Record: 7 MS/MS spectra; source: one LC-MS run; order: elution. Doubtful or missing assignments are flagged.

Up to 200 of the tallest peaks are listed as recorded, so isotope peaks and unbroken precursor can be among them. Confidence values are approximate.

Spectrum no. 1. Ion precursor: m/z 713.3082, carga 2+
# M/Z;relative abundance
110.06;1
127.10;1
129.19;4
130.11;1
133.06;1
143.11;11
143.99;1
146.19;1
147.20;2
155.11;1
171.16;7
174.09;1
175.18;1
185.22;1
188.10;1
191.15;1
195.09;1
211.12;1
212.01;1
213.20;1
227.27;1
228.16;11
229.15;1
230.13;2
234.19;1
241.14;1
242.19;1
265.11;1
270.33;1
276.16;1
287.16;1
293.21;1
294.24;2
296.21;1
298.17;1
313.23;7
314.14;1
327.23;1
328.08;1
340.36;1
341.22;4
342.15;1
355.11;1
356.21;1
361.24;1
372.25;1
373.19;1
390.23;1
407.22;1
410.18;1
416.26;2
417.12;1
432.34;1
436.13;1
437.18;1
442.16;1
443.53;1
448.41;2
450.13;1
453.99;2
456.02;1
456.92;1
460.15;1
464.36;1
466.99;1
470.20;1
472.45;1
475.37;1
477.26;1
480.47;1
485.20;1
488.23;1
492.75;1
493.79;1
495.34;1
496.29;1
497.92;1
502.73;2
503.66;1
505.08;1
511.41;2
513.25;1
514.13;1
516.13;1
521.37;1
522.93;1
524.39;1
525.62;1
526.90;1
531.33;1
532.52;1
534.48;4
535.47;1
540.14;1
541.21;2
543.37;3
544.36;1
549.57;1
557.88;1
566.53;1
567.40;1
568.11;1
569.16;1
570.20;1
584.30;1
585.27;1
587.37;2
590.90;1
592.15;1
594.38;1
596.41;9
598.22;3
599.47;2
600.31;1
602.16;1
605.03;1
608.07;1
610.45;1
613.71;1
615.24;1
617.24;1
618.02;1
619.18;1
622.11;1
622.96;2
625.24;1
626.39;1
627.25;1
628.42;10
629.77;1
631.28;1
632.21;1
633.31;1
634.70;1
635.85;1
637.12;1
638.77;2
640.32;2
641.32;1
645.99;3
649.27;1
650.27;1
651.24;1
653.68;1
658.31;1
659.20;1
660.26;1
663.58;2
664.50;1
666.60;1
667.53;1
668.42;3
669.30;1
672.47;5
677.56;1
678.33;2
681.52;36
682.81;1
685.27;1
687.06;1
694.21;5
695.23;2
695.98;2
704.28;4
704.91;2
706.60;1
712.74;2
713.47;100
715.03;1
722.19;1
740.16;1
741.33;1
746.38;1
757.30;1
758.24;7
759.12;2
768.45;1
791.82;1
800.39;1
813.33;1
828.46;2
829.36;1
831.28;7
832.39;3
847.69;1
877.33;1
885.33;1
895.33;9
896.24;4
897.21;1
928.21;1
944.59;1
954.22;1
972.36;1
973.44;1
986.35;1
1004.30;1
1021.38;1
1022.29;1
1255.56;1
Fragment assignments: immonium H (110.06); y1-H2O (129.19); a2 (143.11); y1 (147.20); b2 (171.16); b3 (228.16); y2-H2O (276.16); y2 (294.24); a4 (313.23); b4 (341.22); b5-H2O (513.25); b5 (531.33); b5 iso1 (532.52); y8-H2O²⁺ (534.48); y4 (541.21); y8²⁺ (543.37); y5 (598.22); y10²⁺ (628.42); b6-H2O (650.27); b6-H2O iso1 (651.24); b6 (668.42); b6 iso1 (669.30); precursor-H2O²⁺ (704.28); y6-NH3 (741.33); y6 (758.24); y6 iso1 (759.12); b7 (828.46); b7 iso1 (829.36); y7-H2O (877.33); y7 (895.33); y7 iso1 (896.24)
Matches:
1. AVGIW(+3.99)HC(+57.02)GSC(+57.02)M(+15.99)K - 90%
Backbone bonds with an ion: 9 of 11
Measured neutral mass: 1424.602 Da

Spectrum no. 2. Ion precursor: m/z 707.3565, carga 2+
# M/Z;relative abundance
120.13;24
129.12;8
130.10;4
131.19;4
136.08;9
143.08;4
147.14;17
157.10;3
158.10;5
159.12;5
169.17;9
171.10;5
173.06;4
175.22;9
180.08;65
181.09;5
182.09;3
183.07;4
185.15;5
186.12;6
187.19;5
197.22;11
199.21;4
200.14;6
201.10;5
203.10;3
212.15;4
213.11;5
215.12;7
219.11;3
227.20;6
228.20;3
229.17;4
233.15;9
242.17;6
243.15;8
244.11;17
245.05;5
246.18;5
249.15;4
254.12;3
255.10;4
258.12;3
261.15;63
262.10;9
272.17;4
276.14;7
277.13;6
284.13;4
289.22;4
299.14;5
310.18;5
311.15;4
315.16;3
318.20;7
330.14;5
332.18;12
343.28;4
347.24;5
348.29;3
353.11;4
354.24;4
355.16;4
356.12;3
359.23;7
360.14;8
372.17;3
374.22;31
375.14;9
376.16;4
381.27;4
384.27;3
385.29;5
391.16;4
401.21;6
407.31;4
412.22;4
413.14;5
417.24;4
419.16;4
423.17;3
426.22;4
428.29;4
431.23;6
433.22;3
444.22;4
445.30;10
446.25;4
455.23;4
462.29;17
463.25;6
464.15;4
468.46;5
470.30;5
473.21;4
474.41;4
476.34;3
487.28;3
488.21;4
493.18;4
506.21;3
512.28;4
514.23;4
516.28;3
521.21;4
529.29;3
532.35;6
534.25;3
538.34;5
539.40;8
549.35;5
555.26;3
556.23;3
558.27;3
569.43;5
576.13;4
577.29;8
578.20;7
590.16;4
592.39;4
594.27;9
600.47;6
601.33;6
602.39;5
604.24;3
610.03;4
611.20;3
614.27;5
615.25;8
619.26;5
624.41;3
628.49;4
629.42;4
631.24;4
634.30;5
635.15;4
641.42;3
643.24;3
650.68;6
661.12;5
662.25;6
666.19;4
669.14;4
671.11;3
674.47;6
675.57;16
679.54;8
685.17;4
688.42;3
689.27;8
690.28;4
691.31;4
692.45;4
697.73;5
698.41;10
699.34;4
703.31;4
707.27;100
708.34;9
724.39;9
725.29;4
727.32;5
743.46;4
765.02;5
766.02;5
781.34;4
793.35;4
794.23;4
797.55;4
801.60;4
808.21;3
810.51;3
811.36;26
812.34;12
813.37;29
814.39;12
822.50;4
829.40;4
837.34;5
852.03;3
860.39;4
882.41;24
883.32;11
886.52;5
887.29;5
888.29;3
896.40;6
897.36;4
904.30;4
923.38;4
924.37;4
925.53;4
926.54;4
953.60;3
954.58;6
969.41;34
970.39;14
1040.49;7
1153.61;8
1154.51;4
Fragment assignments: immonium F (120.13); y1 (175.22); a2 (233.15); b2-H2O (243.15); b2 (261.15); b3 (374.22); a4 (417.24); y4-H2O (444.22); b4 (445.30); y4 (462.29); y4 iso1 (463.25); b5-H2O (514.23); b5 (532.35); y5 (577.29); precursor-H2O²⁺ (698.41); y6 (724.39); y6 iso1 (725.29); y7-H2O (793.35); y7 (811.36); y7 iso1 (812.34); b8 (837.34); y8 (882.41); y8 iso1 (883.32); y9 (969.41); y9 iso1 (970.39); y10 (1040.49); y11 (1153.61); y11 iso1 (1154.51)
Matches:
1. LM(+15.99)LASASFDSTVR - 50%
2. IM(+15.99)LASASFDSTVR - 50%
Mass alone cannot separate the I and L versions.
Measured neutral mass: 1412.698 Da

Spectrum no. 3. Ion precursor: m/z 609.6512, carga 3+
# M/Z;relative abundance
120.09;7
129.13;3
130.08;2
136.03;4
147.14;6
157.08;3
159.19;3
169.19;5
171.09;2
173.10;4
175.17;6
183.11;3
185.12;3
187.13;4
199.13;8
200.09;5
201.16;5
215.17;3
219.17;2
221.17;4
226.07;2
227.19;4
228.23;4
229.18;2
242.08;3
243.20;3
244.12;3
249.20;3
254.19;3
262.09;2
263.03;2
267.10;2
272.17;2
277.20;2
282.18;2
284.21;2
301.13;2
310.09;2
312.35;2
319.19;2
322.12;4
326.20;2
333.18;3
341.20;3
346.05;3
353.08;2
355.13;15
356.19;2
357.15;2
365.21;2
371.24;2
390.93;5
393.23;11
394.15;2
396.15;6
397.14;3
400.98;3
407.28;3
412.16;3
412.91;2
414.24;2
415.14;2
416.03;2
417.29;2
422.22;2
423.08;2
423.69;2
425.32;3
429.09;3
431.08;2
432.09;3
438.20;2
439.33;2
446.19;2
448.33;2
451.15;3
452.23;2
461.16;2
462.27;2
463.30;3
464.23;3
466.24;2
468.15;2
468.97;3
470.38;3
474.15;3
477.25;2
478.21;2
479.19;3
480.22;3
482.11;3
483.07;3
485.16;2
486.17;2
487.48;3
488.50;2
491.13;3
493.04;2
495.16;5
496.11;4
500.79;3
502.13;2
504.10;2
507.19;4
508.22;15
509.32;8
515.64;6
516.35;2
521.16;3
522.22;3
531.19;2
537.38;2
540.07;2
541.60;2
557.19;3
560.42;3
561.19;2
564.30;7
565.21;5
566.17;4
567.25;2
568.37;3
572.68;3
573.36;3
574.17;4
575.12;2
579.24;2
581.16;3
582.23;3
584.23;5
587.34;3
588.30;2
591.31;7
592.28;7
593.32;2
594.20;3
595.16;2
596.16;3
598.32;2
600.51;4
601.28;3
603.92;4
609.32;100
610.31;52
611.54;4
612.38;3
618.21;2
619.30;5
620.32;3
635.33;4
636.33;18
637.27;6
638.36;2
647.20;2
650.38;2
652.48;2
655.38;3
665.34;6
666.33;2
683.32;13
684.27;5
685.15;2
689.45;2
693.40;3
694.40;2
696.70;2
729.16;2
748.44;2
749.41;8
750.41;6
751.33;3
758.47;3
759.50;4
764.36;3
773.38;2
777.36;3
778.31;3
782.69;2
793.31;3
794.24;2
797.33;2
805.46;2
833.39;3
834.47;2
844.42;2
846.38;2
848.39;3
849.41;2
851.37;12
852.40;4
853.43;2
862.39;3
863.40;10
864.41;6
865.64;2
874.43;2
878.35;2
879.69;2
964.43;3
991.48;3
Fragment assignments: immonium F (120.09); y1 (175.17); b3 (226.07); y2 (322.12); b4 (355.13); b4 iso1 (356.19); y3 (393.23); y3 iso1 (394.15); y4 (508.22); b6 (584.23); y5 (636.33); y5 iso1 (637.27); b7-H2O (665.34); b7 (683.32); b7 iso1 (684.27); y6 (749.41); b9 (851.37); b9 iso1 (852.40); y7 (863.40); y7 iso1 (864.41)
Matches:
1. APGEQTVPALNLQN(+0.98)AFR - 90%
2. APGEQTVPALNLQ(+0.98)NAFR - 5%
Localization is not certain.
Backbone bonds with an ion: 12 of 16
Measured neutral mass: 1825.932 Da

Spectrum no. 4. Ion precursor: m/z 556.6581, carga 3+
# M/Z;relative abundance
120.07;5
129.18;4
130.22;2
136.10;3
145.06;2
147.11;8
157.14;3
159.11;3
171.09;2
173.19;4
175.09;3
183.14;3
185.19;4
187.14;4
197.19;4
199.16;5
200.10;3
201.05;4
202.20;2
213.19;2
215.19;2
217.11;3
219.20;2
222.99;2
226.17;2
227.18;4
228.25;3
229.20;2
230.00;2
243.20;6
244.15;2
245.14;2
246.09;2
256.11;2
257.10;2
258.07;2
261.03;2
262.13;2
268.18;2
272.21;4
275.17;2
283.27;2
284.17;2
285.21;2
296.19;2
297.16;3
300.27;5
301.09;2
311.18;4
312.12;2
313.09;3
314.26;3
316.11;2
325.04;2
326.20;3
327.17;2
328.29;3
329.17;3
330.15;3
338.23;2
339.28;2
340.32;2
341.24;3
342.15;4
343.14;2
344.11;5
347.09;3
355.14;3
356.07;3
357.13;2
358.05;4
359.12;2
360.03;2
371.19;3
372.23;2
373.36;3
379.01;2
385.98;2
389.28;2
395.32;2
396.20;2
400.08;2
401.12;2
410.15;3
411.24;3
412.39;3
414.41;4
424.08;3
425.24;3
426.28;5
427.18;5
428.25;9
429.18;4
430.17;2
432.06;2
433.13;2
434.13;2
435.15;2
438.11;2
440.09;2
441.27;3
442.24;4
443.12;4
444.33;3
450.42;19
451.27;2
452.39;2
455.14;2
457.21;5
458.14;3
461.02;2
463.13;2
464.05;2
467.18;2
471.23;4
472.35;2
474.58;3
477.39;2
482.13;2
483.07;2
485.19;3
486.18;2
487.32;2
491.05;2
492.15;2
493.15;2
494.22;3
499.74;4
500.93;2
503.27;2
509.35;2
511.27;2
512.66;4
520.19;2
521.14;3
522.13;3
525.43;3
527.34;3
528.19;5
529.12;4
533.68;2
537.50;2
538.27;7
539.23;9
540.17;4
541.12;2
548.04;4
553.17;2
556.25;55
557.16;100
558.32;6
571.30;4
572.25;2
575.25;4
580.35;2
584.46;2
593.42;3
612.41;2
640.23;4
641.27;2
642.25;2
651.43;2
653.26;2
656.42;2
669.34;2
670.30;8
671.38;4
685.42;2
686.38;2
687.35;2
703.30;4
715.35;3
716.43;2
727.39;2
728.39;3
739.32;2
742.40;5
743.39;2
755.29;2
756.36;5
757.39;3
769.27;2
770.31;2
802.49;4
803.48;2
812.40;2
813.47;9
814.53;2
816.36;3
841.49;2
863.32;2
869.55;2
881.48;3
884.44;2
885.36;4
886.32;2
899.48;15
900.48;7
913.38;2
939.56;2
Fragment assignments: y1 (147.11); b2 (201.05); y3 (373.36); b4 (442.24); y9²⁺ (450.42); y5-H2O (539.23); y5-H2O iso1 (540.17); b5 (571.30); b6 or y13²⁺ (670.30); y7 (715.35); b7 (769.27); y8 (802.49); y8 iso1 (803.48); y9 (899.48); y9 iso1 (900.48)
Matches:
1. Q(+0.98)AQIEVVPSASALIIK - 98%
Backbone bonds with an ion: 8 of 15
Measured neutral mass: 1666.952 Da

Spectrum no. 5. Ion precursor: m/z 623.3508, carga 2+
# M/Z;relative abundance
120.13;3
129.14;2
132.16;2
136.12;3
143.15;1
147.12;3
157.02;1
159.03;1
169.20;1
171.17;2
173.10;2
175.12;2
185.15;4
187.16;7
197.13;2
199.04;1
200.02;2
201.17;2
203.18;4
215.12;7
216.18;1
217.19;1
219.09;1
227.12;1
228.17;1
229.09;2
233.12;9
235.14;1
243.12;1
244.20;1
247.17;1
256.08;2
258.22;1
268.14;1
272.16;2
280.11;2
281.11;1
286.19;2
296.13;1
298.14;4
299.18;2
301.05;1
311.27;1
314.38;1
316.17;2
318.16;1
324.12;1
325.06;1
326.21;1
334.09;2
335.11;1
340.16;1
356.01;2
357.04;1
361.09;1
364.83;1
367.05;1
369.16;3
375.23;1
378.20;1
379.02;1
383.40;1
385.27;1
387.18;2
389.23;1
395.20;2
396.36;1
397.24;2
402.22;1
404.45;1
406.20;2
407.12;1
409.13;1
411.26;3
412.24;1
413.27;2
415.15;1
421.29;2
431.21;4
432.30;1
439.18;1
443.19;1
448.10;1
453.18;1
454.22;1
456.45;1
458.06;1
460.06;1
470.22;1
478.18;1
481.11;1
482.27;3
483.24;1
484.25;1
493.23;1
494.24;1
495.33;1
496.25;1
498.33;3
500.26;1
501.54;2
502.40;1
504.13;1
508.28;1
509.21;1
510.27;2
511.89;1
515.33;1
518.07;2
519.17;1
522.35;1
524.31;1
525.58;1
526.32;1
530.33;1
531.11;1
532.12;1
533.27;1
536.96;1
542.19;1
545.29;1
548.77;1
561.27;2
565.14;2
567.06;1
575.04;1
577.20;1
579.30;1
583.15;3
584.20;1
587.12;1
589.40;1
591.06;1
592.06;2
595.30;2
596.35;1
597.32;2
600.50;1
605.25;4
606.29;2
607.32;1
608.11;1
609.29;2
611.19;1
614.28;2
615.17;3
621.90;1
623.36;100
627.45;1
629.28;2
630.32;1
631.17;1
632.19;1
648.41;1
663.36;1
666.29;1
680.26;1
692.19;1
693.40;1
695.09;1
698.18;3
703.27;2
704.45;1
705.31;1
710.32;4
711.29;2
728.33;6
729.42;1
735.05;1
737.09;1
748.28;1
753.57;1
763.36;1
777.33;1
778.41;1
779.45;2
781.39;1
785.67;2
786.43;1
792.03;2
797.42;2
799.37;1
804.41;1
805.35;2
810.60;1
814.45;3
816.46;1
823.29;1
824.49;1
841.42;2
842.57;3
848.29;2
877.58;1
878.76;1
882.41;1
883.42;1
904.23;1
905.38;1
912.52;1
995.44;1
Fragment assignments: y1 (132.16); a2 (187.16); b2-H2O (197.13); b2 (215.12); y2 (233.12); b3-H2O (298.14); b3 (316.17); y3 (334.09); b4 (431.21); b4 iso1 (432.30); b5-H2O (510.27); precursor-H2O²⁺ (614.28); b6 (629.28); b7-H2O (710.32); b7-H2O iso1 (711.29); b7 (728.33); b7 iso1 (729.42); b8 (841.42); b9 (912.52)
Matches:
1. ITTDPTVLATTL - 99%
Backbone bonds with an ion: 9 of 11
Measured neutral mass: 1244.687 Da

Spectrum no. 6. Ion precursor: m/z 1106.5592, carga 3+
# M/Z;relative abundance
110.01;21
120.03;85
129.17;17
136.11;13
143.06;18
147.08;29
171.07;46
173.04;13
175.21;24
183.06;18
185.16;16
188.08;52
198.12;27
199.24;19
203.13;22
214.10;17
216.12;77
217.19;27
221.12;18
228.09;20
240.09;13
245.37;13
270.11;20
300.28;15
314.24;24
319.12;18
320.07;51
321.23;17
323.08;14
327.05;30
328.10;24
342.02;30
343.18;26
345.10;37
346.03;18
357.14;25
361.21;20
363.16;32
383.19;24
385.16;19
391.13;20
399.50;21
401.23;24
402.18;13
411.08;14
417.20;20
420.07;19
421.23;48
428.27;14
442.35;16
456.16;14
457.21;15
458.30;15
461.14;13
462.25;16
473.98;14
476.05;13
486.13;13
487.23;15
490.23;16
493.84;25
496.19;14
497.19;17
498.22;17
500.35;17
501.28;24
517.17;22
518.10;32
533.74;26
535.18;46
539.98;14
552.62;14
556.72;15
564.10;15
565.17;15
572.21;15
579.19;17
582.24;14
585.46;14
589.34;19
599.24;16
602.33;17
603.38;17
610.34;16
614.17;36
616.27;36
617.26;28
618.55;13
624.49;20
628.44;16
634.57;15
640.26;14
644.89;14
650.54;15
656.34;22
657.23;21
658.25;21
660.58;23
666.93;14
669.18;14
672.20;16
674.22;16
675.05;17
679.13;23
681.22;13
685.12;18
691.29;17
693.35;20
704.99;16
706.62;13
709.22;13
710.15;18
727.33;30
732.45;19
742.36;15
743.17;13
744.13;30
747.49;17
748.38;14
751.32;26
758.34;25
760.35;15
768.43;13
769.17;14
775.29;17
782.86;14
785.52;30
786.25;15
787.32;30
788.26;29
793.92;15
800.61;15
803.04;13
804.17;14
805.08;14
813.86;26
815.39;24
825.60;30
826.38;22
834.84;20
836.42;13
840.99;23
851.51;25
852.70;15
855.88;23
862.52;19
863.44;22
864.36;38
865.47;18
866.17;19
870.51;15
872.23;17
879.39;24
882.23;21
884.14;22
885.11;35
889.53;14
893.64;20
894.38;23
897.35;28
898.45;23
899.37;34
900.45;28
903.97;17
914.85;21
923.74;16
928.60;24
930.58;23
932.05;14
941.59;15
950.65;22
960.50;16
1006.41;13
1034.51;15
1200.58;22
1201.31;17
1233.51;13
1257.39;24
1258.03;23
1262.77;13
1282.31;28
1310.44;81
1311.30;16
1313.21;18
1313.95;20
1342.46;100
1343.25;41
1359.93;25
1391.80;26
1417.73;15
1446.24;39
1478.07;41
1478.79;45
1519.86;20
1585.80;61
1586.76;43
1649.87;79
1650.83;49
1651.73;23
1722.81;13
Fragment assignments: immonium H (110.01); immonium F (120.03); y1 (175.21); a2 (188.08); b2-H2O (198.12); b2 (216.12); b3-H2O (345.10); b3 (363.16); y3 (401.23); b4 (420.07); b5 (535.18); b6-H2O (616.27); b7 (691.29); y6 (732.45); y7 (879.39); b9-H2O (899.37); y16²⁺ (950.65); y21²⁺ (1200.58); y22²⁺ (1257.39); y23²⁺ (1313.95); y24²⁺ (1342.46); y25²⁺ (1391.80); b14 (1417.73); y27²⁺ (1478.07); y14 (1649.87); y14 iso1 (1650.83)
Matches:
1. NTFGDVGLLTGDVQLHPEASC(+57.02)LIM(+15.99)TTEILR via the M+1 peak - 99%
Backbone bonds with an ion: 14 of 29
Measured neutral mass: 3316.656 Da (M+1 peak)

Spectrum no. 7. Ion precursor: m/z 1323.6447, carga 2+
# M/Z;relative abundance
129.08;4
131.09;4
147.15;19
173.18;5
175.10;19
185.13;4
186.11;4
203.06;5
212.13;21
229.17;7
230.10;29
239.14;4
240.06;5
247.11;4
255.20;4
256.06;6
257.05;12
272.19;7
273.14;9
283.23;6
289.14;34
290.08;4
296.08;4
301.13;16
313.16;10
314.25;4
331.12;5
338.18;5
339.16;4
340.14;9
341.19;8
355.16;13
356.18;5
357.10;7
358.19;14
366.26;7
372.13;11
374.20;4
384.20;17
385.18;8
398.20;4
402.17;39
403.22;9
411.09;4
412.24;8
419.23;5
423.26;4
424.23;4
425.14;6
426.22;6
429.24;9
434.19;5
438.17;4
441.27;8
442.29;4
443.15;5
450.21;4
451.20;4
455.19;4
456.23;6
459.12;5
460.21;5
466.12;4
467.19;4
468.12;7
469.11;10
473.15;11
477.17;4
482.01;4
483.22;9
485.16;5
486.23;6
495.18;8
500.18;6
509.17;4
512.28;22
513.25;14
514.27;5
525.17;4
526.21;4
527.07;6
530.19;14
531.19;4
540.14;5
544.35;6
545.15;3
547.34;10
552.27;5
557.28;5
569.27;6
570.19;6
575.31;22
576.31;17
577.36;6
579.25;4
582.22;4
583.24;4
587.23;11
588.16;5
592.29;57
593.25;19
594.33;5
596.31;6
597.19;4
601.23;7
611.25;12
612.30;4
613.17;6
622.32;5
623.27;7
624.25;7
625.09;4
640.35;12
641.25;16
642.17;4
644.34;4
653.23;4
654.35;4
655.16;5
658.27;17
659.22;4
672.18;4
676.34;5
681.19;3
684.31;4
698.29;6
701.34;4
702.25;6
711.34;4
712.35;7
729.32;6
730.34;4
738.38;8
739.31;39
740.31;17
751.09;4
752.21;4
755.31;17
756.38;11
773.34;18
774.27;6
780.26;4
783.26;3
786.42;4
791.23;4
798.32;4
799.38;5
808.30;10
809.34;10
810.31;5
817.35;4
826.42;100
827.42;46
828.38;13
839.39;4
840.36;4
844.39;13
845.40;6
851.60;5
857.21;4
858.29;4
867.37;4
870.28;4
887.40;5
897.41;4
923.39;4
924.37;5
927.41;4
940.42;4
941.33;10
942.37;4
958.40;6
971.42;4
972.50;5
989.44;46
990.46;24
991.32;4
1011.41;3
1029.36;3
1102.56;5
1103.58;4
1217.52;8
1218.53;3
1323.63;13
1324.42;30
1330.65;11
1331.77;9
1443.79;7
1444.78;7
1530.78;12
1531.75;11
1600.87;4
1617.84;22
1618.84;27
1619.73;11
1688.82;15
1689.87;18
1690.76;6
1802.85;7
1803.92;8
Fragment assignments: y1 (175.10); b3-H2O (212.13); b3 (230.10); a4 (273.14); y2 (289.14); b4 (301.13); a5 (374.20); b5-H2O or y3-H2O (384.20); b5 or y3 (402.17); b6-H2O (512.28); b6 (530.19); b6 iso1 (531.19); y4-NH3 (575.31); y4 (592.29); y4 iso1 (593.25); b7-H2O (640.35); b7-NH3 (641.25); b7-NH3 iso1 (642.17); b7 (658.27); b7 iso1 (659.22); y5 (739.31); y5 iso1 (740.31); b8-H2O (755.31); b8 (773.34); b8 iso1 (774.27); y6-H2O (808.30); y6-NH3 or y13²⁺ (809.34); y6 (826.42); y6 iso1 (827.42); b9 (844.39); b9 iso1 (845.40); b10-H2O (940.42); b10-NH3 (941.33); b10-NH3 iso1 (942.37); b10 (958.40); y7-H2O (971.42); y7 (989.44); y7 iso1 (990.46); b11-H2O (1011.41); b11 (1029.36); y8 (1102.56); y8 iso1 (1103.58); y9 (1217.52); y9 iso1 (1218.53); y10 (1330.65); y10 iso1 (1331.77); y11 (1443.79); y11 iso1 (1444.78); y12 (1530.78); y12 iso1 (1531.75); y13 (1617.84); y13 iso1 (1618.84); y14 (1688.82); y14 iso1 (1689.87)
Matches:
1. ATGATQQDANASSLLDIYSFW(+3.99)LNR - 75%
Measured neutral mass: 2645.275 Da

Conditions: The origin of the sample is Mus musculus. Cleaved with trypsin. Fragmentation technique: HCD. Expect fragment mass errors of up to 0.5 m/z.